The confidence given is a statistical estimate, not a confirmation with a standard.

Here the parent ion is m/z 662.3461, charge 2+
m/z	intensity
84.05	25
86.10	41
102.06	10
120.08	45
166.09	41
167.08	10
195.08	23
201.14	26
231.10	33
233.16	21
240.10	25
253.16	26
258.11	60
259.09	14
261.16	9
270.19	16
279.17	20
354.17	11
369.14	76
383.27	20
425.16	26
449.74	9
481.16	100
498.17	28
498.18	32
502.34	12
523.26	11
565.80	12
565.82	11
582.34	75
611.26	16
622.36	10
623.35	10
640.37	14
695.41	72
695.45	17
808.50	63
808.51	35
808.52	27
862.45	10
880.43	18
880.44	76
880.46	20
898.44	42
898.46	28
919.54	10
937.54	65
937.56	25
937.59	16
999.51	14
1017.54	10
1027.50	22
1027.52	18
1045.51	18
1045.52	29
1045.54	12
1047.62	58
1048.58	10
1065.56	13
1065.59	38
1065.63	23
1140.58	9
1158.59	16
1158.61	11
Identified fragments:
imm(L/I)	86.10
a1	102.06
imm(F)	120.08
y1	166.09
a2	231.10
int EQ-H2O	240.10
int EQ	258.11
b2	259.09
y2-H2O	261.16
int LR	270.19
y2	279.17
b3-H2O	369.14
int LLR	383.27
b7++	449.74
b4-H2O	498.18
b8++	523.26
y4	582.34
b5-H2O	611.26
y5	695.41
y6	808.51
b7-H2O	880.46
b7	898.46
y7-H2O	919.54
y7	937.56
a8	1017.54
b8-H2O	1027.52
b8	1045.52
y8-NH3	1048.58
y8	1065.59
b9-H2O	1140.58
b9	1158.61
Peptide: EEQELLRFLF (prob. 0.99)
Molecular formula: C62H94N14O18; Theoretical neutral mass: 1322.6871 Da; Intensity explained: 50%; Cleavages seen: 8 of 9; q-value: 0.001; Species: Homo sapiens; Neutral mass: 1322.678 Da; Order not fixed by the main ion series: none

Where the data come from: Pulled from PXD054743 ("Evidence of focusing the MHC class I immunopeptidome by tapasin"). In terms of species, the sample is from Homo sapiens. No protease was used to prepare these peptides. Acquired on TripleTOF 5600.